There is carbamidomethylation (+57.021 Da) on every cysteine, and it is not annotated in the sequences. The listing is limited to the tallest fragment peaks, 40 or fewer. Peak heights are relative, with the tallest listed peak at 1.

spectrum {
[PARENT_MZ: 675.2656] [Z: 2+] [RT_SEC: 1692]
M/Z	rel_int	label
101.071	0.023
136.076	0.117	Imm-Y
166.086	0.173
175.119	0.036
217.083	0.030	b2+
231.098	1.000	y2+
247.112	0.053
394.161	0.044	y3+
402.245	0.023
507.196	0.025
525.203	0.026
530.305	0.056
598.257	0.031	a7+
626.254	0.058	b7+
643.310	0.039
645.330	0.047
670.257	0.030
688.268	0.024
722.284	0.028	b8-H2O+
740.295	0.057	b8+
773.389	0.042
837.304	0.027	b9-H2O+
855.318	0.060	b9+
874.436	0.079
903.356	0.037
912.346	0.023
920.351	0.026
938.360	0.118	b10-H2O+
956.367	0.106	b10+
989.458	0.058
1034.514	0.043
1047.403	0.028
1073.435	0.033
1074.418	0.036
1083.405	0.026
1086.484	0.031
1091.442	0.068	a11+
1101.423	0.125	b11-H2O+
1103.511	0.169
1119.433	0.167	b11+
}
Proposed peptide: TDGSAGHNDTYPD
Conf.: 99%
Competing matches: none
Mods: none | Molecular formula: C54H76N16O25 | Theoretical neutral mass: 1348.5168 Da | Share of listed intensity explained: 63% | Bond coverage: 6 of 12 | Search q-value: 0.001 | Precursor neutral mass: 1348.517 Da | Specificity: one end was not made by the enzyme | Stretches of unproven order: T1-D2, G3-H7, P12-D13

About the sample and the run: The sample derives from Segatella baroniae B14. Protein extraction, SDS-PAGE, in-gel tryptic digest, STAGE tips; nano-LC (C18, 110 min gradient) on Q Exactive HF-X, label-free quantification with MaxQuant. Proteolysis: trypsin. Tandem mass spectra were obtained by HCD.